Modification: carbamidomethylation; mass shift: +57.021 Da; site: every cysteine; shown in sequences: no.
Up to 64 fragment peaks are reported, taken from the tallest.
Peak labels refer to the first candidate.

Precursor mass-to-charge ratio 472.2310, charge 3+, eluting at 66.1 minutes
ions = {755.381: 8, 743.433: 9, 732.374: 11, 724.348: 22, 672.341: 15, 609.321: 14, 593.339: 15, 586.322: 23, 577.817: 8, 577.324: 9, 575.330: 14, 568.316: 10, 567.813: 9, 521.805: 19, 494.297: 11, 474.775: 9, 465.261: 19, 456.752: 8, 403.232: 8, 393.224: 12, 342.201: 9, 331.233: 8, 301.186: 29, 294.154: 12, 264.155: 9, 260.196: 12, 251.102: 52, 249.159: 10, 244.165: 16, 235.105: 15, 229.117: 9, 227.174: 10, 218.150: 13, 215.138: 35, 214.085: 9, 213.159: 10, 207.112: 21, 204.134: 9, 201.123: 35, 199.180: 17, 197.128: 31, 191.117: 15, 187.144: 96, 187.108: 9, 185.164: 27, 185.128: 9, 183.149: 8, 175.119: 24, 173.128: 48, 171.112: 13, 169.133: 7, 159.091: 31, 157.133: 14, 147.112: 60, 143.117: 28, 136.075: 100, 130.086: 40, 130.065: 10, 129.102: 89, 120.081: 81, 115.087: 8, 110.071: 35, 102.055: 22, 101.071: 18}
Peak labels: imm Y (136.075); a2 (187.144); y1-H2O (129.102); imm F (120.081); y1 (147.112); y1-NH3 (130.086); imm H (110.071); b2 (215.138); b2-H2O (197.128); y3 (301.186); y6 (672.341); y2 (204.134); y2-NH3 (187.108); y7-CH4SO (755.381)
Interpretation: TLYAFM(+15.99)YAHPGK
Estimated confidence: 0.90
Alternatives: nothing close
PTMs: oxidation on M6 | Molecular formula: C67H95N15O17S | Calculated mass: 1413.6751 Da | Precursor error: -2.8 ppm | Share of listed intensity explained: 45% | Bond coverage: 5 of 11 | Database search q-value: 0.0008 | Observed mass: 1413.671 Da

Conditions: Sample details: organism: Homo sapiens; material: dental calculus (archaeological). Proteins were proteolysed with trypsin. MS/MS on Q Exactive Plus, fragmentation by HCD.